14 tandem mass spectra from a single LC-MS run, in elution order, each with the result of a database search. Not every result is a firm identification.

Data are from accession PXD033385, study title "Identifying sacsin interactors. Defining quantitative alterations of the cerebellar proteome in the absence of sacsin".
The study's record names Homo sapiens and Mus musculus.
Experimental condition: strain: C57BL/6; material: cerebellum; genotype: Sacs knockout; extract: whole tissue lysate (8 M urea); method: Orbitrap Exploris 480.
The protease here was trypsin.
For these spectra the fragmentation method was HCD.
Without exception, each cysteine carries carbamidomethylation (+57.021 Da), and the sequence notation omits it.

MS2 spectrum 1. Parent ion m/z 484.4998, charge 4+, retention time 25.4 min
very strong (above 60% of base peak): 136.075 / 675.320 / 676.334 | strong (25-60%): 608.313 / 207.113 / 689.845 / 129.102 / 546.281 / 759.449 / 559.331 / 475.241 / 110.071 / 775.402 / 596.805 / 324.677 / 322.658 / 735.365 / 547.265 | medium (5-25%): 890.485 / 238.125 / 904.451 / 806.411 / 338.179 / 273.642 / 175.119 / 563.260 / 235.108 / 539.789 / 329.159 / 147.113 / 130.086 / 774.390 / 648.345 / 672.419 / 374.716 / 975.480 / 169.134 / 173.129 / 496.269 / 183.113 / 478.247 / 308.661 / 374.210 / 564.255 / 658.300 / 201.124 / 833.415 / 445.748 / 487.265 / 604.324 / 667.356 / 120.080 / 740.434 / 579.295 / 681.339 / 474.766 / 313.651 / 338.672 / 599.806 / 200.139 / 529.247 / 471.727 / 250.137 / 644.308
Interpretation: MKGETPVNSTMSIGQARK [high, 99%]
Bonds covered: 9 of 17 | Protein's organism: Homo sapiens
Identified fragments: 129.10 = y1-H2O; 130.09 = y1-NH3; 147.11 = y1; 313.65 = b6-H2O++; 322.66 = b6++; 445.75 = y8++; 487.27 = y9-H2O++; 496.27 = y9++; 529.25 = b5-H2O; 539.79 = y10++; 559.33 = y5; 596.81 = y11++; 644.31 = b6; 672.42 = y6; 759.45 = y7; 890.49 = y8
Likely also present: AYGRDIVEAHYR/3 at m/z 483.91, with 175.12 = y1; 235.11 = b2; 475.24 = y3; 546.28 = y4; 563.26 = b5; 675.32 = y5; 774.39 = y6; 904.45 = b8

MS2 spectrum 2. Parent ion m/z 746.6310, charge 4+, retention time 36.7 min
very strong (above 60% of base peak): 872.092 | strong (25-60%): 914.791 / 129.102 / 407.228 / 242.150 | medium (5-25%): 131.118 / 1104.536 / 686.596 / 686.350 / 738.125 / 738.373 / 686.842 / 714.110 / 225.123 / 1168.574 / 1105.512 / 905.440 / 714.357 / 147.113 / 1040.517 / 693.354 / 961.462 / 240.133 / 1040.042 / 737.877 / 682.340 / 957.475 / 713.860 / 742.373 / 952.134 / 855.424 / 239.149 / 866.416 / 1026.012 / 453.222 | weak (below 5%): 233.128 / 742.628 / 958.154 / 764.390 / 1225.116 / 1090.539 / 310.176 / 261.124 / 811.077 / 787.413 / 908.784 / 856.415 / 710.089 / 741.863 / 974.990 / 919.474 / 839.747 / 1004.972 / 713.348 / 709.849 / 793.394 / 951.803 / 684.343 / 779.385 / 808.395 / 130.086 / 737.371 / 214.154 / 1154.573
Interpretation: LQKPNAAIRDCDRAIEINPDSAQPYK [fairly high, 90%]
Bonds covered: 11 of 25
Identified fragments: 129.10 = y1-H2O; 130.09 = y1-NH3; 147.11 = y1; 214.15 = a2; 225.12 = b2-NH3; 233.13 = int(PY-CO); 242.15 = b2; 261.12 = int(PY); 310.18 = y2; 407.23 = y3; 453.22 = y8++; 686.35 = y24++++; 686.60 = y24++++ isotope; 686.84 = y24++++ 2nd isotope; 693.35 = y6; 714.36 = y13-H2O++; 742.37 = p-NH3++++; 742.63 = p-NH3++++ isotope; 764.39 = b20+++; 793.39 = b21+++; 839.75 = y22+++; 872.09 = y23+++; 905.44 = y8; 914.79 = y24+++; 957.48 = y25+++; 1040.04 = b18++; 1225.12 = b22++

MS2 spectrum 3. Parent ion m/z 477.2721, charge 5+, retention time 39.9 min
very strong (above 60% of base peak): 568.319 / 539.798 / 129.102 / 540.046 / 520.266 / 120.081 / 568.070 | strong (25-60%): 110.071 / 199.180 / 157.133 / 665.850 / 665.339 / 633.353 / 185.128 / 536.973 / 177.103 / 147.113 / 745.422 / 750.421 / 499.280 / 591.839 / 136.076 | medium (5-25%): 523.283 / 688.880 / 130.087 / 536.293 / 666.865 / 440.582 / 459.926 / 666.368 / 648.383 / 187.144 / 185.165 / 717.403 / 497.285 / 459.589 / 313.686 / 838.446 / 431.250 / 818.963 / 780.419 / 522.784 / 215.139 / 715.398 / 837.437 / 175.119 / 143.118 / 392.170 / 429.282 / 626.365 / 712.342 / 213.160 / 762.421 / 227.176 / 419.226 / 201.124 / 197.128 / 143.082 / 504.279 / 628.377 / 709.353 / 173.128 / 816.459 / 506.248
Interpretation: LINRPIIVFRGEHGFIGCRK [fairly high, 90%]
Bonds covered: 7 of 19
Identified fragments: 110.07 = imm(H); 120.08 = imm(F); 129.10 = y1-H2O; 130.09 = y1-NH3; 147.11 = y1; 199.18 = a2; 227.18 = b2; 419.23 = y7++; 520.27 = y4; 633.35 = y5; 780.42 = y6; 837.44 = y7; 838.45 = y14++

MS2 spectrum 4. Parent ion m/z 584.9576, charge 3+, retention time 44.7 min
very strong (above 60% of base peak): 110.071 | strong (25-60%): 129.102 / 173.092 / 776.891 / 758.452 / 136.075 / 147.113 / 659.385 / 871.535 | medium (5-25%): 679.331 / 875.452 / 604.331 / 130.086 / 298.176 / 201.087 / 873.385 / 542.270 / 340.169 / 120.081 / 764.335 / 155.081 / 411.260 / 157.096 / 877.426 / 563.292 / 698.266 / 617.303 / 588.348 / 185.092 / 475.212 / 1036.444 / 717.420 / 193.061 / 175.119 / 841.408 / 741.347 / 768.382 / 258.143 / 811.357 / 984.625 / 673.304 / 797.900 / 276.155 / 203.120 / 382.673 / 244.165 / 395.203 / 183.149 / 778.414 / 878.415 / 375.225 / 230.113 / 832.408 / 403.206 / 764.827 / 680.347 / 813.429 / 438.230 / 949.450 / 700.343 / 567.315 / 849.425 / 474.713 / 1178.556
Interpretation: AENTRWDYLTQVEK [high, 99%]
Bonds covered: 8 of 13 | Protein's organism: Mus musculus
Identified fragments: 129.10 = y1-H2O; 130.09 = y1-NH3; 136.08 = imm(Y); 147.11 = y1; 173.09 = a2; 201.09 = b2; 258.14 = y2-H2O; 276.16 = y2; 375.23 = y3; 604.33 = y5; 717.42 = y6; 768.38 = y12-NH3++; 776.89 = y12++; 832.41 = y13-H2O++; 841.41 = y13++; 873.39 = b7; 1036.44 = b8

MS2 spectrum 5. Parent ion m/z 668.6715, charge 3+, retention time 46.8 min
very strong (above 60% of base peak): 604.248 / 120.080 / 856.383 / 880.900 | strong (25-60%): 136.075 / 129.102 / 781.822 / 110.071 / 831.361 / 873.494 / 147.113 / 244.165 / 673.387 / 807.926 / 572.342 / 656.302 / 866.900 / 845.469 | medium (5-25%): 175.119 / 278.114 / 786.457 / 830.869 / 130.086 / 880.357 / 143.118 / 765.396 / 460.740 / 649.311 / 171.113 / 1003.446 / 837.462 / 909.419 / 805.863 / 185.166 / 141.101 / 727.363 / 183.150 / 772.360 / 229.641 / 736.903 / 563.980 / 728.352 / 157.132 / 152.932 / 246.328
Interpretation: SREGPEAEFQSLTPSQIK [fairly high, 90%]
Bonds covered: 7 of 17 | Protein's organism: Mus musculus
Identified fragments: 120.08 = imm(F); 129.10 = y1-H2O; 130.09 = y1-NH3; 147.11 = y1; 572.34 = y5; 656.30 = b6; 673.39 = y6; 856.38 = b8; 873.49 = y8; 1003.45 = b9

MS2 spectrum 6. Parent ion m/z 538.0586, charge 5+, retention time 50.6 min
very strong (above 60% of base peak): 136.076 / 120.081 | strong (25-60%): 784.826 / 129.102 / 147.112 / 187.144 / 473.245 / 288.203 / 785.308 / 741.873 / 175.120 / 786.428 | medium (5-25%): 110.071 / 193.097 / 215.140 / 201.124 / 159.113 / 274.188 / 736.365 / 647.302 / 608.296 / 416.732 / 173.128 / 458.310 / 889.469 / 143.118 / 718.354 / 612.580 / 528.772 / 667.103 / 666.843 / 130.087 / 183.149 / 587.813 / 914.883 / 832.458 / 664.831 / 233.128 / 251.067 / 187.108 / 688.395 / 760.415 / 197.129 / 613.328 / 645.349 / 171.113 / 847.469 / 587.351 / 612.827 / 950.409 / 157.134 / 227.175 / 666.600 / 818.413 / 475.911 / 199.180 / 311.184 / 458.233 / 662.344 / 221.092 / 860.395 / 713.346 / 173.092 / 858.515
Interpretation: GYFEDRRPSANCDPYAVTEAIVR [fairly high, 90%]
Bonds covered: 10 of 22
Identified fragments: 120.08 = imm(F); 136.08 = imm(Y); 175.12 = y1; 193.10 = a2; 221.09 = b2; 274.19 = y2; 458.31 = y4; 587.35 = y5; 647.30 = b11++; 688.40 = y6; 784.83 = b13++; 858.52 = y8; 914.88 = b15++; 950.41 = b16++

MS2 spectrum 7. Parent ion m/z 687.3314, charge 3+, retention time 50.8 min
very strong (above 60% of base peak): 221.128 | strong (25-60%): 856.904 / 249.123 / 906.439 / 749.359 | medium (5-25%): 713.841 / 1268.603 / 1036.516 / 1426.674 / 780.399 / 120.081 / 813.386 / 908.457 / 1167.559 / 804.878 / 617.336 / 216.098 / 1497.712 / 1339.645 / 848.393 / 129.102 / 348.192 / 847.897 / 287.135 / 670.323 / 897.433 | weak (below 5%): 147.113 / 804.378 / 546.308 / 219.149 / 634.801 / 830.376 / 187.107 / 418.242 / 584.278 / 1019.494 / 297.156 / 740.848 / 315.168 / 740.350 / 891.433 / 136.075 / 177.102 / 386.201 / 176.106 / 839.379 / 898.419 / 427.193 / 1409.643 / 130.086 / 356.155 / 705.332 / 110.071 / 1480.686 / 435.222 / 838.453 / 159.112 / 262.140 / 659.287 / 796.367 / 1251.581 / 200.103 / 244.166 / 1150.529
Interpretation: TFVSQASATMQQYAQRDK [high, 99%]
Bonds covered: 15 of 17
Identified fragments: 120.08 = imm(F); 129.10 = y1-H2O; 130.09 = y1-NH3; 136.08 = imm(Y); 147.11 = y1; 159.11 = int(VS-CO); 187.11 = int(VS); 200.10 = int(QA); 216.10 = int(SQ); 221.13 = a2; 249.12 = b2; 262.14 = y2; 287.14 = int(SQA); 297.16 = int(VSQ-H2O); 315.17 = int(VSQ); 348.19 = b3; 386.20 = int(VSQA); 418.24 = y3; 435.22 = b4; 584.28 = y9++; 617.34 = y5; 634.80 = y10++; 670.32 = y11++; 705.33 = y12-NH3++; 713.84 = y12++; 740.35 = y13-H2O++; 740.85 = y13-NH3++; 749.36 = y13++; 780.40 = y6; 804.38 = y14-H2O++; 804.88 = y14-NH3++; 813.39 = y14++; 847.90 = y15-H2O++; 848.39 = y15-NH3++; 856.90 = y15++; 891.43 = y7-NH3; 897.43 = y16-H2O++; 906.44 = y16++; 908.46 = y7; 1019.49 = y8-NH3; 1036.52 = y8; 1150.53 = y9-NH3; 1167.56 = y9; 1251.58 = y10-NH3; 1268.60 = y10; 1339.65 = y11; 1409.64 = y12-NH3; 1426.67 = y12; 1480.69 = y13-NH3; 1497.71 = y13

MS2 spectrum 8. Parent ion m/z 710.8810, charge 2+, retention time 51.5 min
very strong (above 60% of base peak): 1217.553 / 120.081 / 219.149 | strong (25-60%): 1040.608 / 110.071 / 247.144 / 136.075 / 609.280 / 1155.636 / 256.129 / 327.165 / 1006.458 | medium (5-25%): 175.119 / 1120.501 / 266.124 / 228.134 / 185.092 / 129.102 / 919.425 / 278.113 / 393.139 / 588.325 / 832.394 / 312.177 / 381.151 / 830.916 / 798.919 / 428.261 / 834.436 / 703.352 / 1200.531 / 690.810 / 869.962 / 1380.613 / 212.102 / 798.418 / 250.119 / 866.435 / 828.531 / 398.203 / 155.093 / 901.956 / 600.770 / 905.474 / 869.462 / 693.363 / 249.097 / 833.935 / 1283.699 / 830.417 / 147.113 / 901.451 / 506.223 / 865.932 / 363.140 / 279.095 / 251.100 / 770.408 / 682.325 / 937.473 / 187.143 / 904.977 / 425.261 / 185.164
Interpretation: HQDPDSLIAGVIR [fairly high, 90%]
Bonds covered: 5 of 12 | Protein's organism: Mus musculus
Identified fragments: 110.07 = imm(H); 175.12 = y1; 249.10 = b2-NH3; 266.12 = b2; 363.14 = b3-H2O; 381.15 = b3; 828.53 = y8; 1040.61 = y10; 1155.64 = y11; 1283.70 = y12

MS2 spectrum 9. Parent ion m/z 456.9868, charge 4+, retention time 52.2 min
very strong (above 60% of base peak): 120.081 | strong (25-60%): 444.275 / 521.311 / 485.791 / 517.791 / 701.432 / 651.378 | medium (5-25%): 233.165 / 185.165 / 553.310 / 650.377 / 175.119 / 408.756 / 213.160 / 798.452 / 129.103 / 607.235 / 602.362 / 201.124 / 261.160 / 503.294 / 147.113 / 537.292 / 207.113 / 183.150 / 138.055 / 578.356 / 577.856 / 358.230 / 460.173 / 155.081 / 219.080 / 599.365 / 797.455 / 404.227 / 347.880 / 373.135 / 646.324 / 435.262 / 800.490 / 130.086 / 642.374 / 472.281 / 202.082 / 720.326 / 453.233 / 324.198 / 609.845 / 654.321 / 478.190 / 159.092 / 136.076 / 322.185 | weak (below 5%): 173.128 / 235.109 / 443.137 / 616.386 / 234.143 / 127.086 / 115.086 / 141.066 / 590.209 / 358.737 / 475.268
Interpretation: FSNEEIAM[+15.9949]ATVTALRR [high, 99%]
Bonds covered: 10 of 15
Identified fragments: 120.08 = imm(F); 175.12 = y1; 207.11 = a2; 235.11 = b2; 358.23 = y6++; 373.14 = int(NEE); 408.76 = y7++; 435.26 = y8-H2O++; 444.28 = y8++; 478.19 = b4; 485.79 = y9-CH4SO++; 517.79 = y9++; 521.31 = y10-CH4SO++; 553.31 = y10++; 577.86 = y11-CH4SO++; 578.36 = y11-CH4SO++ isotope; 590.21 = b5-NH3; 599.37 = y5-NH3; 607.24 = b5; 609.85 = y11++; 616.39 = y5; 720.33 = b6

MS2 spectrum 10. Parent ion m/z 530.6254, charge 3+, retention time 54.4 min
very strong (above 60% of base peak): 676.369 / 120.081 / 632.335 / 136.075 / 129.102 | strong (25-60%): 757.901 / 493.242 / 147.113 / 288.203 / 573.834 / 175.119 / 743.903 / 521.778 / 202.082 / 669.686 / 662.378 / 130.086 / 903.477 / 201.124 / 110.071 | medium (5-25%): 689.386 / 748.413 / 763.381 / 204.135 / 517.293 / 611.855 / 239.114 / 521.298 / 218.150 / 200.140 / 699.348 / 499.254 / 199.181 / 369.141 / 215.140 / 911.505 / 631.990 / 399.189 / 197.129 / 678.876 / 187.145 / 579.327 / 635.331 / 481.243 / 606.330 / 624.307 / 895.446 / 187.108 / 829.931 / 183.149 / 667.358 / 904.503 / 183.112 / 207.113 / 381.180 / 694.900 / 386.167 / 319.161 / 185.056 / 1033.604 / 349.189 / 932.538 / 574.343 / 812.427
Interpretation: SNEILTAIIQGM[+15.9949]RK [fairly high, 90%]
Bonds covered: 7 of 13
Identified fragments: 129.10 = y1-H2O; 130.09 = y1-NH3; 147.11 = y1; 185.06 = b2-NH3; 202.08 = b2; 517.29 = y9++; 573.83 = y10++; 635.33 = y5; 694.90 = y12++; 748.41 = y6; 932.54 = y8

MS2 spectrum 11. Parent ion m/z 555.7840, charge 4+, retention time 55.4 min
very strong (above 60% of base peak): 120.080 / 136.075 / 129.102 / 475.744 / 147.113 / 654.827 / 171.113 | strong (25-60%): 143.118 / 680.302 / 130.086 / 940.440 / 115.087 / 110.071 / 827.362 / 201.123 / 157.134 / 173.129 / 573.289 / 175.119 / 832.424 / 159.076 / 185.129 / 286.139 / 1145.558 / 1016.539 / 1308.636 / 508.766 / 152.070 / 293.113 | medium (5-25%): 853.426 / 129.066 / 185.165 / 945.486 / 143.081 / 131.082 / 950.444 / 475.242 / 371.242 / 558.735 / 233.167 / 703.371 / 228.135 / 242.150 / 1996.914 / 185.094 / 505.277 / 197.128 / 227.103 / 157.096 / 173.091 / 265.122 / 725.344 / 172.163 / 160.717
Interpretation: AAVPSGASTGIYEALELRDGDK [fairly high, 90%]
Bonds covered: 9 of 21
Identified fragments: 115.09 = a2; 129.10 = y1-H2O; 130.09 = y1-NH3; 136.08 = imm(Y); 143.08 = b2; 147.11 = y1; 242.15 = b3; 508.77 = y9++; 573.29 = y10++; 654.83 = y11++; 703.37 = y6; 832.42 = y7; 945.49 = y8; 1016.54 = y9; 1145.56 = y10; 1308.64 = y11

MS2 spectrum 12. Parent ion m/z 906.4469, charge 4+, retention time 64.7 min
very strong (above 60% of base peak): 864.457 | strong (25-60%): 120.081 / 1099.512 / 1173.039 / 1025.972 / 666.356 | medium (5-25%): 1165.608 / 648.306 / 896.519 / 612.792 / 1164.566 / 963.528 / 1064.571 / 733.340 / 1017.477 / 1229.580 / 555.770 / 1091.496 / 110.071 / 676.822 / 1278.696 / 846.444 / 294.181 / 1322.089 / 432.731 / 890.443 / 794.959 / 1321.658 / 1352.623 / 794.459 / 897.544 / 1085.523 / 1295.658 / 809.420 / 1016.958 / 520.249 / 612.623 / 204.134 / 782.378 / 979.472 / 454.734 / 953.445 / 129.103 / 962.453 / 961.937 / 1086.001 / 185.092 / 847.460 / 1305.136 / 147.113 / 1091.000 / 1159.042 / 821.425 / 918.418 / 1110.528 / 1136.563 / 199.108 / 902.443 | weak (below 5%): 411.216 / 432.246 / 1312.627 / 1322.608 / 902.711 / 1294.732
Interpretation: HDREGLLSMANAGPNTNGSQFFITTVPTPHLDGK [high, 99%]
Bonds covered: 21 of 33 | Protein's organism: Mus musculus
Identified fragments: 110.07 = imm(H); 120.08 = imm(F); 129.10 = y1-H2O; 147.11 = y1; 199.11 = int(PT); 204.13 = y2; 411.22 = b7++; 432.25 = y4; 432.73 = y8++; 454.73 = b8++; 520.25 = b9++; 555.77 = b10++; 612.62 = b18+++; 612.79 = b11++; 648.31 = b12++; 666.36 = y6; 676.82 = b13++; 733.34 = b21+++; 782.38 = b15++; 821.43 = b7; 846.44 = y8-H2O; 864.46 = y8; 890.44 = b8-H2O; 918.42 = b18++; 953.45 = b19-NH3++; 961.94 = b19++; 963.53 = y9; 1016.96 = b20-H2O++; 1025.97 = b20++; 1064.57 = y10; 1091.00 = b21-NH3++; 1091.50 = b21-NH3++ isotope; 1099.51 = b21++; 1110.53 = b10; 1164.57 = y22++; 1165.61 = y11; 1173.04 = b22++; 1229.58 = b23++; 1278.70 = y12; 1352.62 = b13

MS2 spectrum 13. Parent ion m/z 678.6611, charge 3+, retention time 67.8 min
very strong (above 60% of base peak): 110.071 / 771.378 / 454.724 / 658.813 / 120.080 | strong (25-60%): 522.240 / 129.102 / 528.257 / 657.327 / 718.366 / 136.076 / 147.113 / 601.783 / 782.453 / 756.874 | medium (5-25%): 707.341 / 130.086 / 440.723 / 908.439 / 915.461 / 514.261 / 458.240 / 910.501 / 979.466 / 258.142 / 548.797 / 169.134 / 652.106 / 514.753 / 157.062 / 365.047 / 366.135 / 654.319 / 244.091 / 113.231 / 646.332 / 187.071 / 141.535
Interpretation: [-17.0265]-QDRFAGLHFFNPVPM[+15.9949]MK [low, 50%]; else [-17.0265]-QDRFAGLHFFNPVPMM[+15.9949]K [low, 50%]
The doubt is over which residue is modified.
Protein's organism: Mus musculus
Identified fragments for the first candidate: 110.07 = imm(H); 120.08 = imm(F); 129.10 = y1-H2O; 130.09 = y1-NH3; 147.11 = y1; 454.72 = b8++; 458.24 = int(FNPV); 522.24 = y4; 528.26 = b9++; 657.33 = p-CH4SO+++; 658.81 = b11++; 707.34 = b12++; 718.37 = y6; 756.87 = b13++; 771.38 = b7; 908.44 = b8; 979.47 = y8

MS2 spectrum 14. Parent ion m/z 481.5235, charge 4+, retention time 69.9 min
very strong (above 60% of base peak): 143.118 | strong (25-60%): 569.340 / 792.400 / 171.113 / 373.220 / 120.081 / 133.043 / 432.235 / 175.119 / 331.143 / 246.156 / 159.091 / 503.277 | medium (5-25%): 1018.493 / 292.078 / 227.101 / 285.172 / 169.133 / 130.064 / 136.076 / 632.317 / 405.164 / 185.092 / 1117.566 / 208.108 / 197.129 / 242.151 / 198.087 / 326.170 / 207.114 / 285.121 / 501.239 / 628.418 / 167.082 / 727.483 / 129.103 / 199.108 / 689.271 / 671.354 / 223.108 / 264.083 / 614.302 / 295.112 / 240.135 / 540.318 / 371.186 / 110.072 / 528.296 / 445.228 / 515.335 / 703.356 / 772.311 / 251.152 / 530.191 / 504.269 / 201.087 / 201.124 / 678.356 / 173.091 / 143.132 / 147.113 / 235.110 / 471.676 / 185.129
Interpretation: LQQAVMLGALTEVPVPTR [fairly high, 90%]
Bonds covered: 6 of 17
Identified fragments: 175.12 = y1; 242.15 = b2; 285.17 = y5++; 373.22 = y3; 540.32 = b5; 569.34 = y5; 671.35 = b6